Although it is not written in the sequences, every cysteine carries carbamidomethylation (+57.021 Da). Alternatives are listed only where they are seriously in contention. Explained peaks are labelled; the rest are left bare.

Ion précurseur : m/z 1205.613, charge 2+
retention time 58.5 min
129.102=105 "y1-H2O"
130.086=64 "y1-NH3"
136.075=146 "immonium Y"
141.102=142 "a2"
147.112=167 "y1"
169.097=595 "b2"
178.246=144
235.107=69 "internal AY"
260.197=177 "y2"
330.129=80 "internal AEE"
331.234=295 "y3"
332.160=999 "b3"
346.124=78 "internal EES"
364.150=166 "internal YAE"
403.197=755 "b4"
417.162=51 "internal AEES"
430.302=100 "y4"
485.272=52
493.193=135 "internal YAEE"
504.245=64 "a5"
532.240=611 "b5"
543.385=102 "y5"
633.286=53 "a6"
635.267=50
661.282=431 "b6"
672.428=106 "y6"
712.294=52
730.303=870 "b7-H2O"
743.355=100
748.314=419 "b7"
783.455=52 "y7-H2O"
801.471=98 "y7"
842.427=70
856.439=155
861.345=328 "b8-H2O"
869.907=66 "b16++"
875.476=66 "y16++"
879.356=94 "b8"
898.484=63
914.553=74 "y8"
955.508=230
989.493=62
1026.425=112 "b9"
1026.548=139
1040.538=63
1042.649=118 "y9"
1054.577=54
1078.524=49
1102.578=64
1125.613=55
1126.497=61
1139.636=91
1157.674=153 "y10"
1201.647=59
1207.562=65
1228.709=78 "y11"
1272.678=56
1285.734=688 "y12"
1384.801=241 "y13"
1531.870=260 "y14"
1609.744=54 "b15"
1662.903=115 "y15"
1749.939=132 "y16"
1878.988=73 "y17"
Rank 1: (+26)-AAYAEESMFVGADKLEELVALK
Match confidence: 90%
Calculated mass: 2409.2138 Da | Explained intensity: 85% | Precursor neutral mass: 2409.211 Da

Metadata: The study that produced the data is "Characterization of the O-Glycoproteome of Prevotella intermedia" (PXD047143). The sample was sourced from Prevotella intermedia ATCC 25611 = DSM 20706. Conditions of this sample: strain: ATCC 25611. Digestion of the proteins employed trypsin. Analysis was carried out on Orbitrap Fusion Lumos.